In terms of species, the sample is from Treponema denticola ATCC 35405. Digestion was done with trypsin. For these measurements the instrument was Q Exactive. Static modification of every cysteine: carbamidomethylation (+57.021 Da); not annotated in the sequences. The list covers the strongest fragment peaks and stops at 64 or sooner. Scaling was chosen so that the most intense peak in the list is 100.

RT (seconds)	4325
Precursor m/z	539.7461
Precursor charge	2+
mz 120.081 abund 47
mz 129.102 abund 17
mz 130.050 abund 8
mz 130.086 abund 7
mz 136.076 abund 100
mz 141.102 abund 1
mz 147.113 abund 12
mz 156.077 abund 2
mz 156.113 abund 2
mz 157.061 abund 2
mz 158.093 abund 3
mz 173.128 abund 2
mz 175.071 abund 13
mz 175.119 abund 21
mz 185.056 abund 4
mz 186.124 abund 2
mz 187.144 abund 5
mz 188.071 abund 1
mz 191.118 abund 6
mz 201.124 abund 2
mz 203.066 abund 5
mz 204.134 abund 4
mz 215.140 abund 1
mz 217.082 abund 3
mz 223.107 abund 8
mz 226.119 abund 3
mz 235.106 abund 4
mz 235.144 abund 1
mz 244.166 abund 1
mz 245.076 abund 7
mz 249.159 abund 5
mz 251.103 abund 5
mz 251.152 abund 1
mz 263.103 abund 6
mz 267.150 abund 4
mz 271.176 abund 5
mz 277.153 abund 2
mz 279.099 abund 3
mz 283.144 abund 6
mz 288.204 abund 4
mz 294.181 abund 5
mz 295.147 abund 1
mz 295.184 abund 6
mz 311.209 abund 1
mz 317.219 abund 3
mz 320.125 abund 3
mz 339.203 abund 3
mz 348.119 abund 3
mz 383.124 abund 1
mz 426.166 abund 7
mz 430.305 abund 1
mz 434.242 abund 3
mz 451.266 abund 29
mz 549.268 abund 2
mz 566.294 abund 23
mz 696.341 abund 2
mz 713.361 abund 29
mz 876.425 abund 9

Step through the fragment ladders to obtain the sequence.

The precursor's neutral mass is 1077.478 Da, given m/z 539.7461 and charge 2+.

y ions in order from the C-terminus, measured from water plus a proton (19.018):
y1 175.119: +156.101 = R
y2 288.204: +113.085 = L/I
y3 451.266: +163.062 = Y
y4 566.294: +115.028 = D
y5 713.361: +147.067 = F
y6 876.425: +163.064 = Y
Intact peptide (MH+) less the final y ion: 202.06 = a gap consistent with A + M, or D + S

These steps get as far as <gap 202.06>YFDYLR, leaving the gaps open. I and L are not distinguished.

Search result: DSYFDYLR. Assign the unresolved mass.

202.06 = DS (calculated 202.059)
The peptide's calculated mass is 1077.477 Da.

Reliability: confident, 99%
Assigned peaks:
175.119 → y1
288.204 → y2
451.266 → y3
566.294 → y4
713.361 → y5
876.425 → y6
203.066 → b2
158.093 → y1-NH3
271.176 → y2-NH3
434.242 → y3-NH3
549.268 → y4-NH3
696.341 → y5-NH3
185.056 → b2-H2O
348.119 → b3-H2O
175.071 → a2
223.107 → internal-SY-CO
235.106 → internal-FD-CO
249.159 → internal-YL-CO
251.103 → internal-SY
263.103 → internal-FD
277.153 → internal-YL
279.099 → internal-DY
426.166 → internal-YFD
120.081 → F immonium
136.076 → Y immonium